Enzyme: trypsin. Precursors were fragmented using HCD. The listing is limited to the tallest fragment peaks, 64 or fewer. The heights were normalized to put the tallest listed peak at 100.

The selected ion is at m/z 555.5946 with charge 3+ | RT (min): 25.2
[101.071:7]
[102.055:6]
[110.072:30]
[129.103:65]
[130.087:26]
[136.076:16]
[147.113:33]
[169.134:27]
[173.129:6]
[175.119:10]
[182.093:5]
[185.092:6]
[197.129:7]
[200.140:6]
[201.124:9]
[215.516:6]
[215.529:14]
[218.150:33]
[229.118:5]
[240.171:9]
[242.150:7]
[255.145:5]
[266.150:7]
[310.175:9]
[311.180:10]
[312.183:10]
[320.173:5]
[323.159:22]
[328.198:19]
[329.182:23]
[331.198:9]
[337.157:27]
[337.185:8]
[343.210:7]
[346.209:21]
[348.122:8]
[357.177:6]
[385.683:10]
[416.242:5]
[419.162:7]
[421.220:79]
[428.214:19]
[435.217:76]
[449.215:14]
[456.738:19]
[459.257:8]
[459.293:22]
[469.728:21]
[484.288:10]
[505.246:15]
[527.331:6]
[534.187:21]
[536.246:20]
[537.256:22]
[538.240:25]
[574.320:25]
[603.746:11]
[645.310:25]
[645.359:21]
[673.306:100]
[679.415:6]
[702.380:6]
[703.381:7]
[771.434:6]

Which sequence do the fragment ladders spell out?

A precursor at m/z 555.5946 with charge 3+ means a neutral mass of 1663.762 Da.

Start at 19.018 (water plus a proton) and follow the y series from the C-terminus:
y1 147.113: +128.095 = K
y2 218.150: +71.037 = A
y3 346.209: +128.059 = Q
y4 459.293: +113.084 = L/I
y5 574.320: +115.027 = D
y6 645.359: +71.039 = A
MH+ - last y ion: 1019.41 = a stretch that the mass alone does not identify

b ladder, starting at 1.007 for a proton, read from the N-terminus:
b2 320.173: +319.166 = possibly R + Y (order not shown)
b3 449.215: +129.042 = E
b4 536.246: +87.031 = S
b5 673.306: +137.060 = H

b 673.306 plus y 645.359 differs from the neutral mass plus two protons by 347.11 = a stretch that the mass alone does not identify

The steps fix <gap 319.166>ESH<gap 347.11>ADLQAK, where a mass stands for residues that they leave open. L = Leu or Ile.

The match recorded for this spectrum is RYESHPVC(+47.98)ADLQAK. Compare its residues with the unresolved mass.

319.166: RY, 319.164 by calculation
347.11: PVC(+47.98), 347.115 by calculation
Peptide mass: 1663.762 Da (calculated).

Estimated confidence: good, 90%
Marked peaks: {"101.071": "imm Q", "102.055": "imm E", "110.072": "imm H", "129.103": "y1-H2O", "130.087": "y1-NH3", "136.076": "imm Y", "147.113": "y1", "169.134": "int. PV-CO", "197.129": "int. PV", "200.140": "y2-H2O", "201.124": "y2-NH3", "218.150": "y2", "229.118": "int. DL", "242.150": "int. LQ", "320.173": "b2", "328.198": "y3-H2O", "329.182": "y3-NH3", "337.157": "b5²⁺", "346.209": "y3", "348.122": "int. PVC(+47.98)", "357.177": "int. DLQ", "385.683": "b6²⁺", "419.162": "int. PVC(+47.98)A", "421.220": "a3", "428.214": "int. ADLQ", "435.217": "b7²⁺", "449.215": "b3", "459.293": "y4", "534.187": "int. PVC(+47.98)AD", "536.246": "b4", "574.320": "y5", "603.746": "b10²⁺", "645.310": "a5", "645.359": "y6", "673.306": "b5"}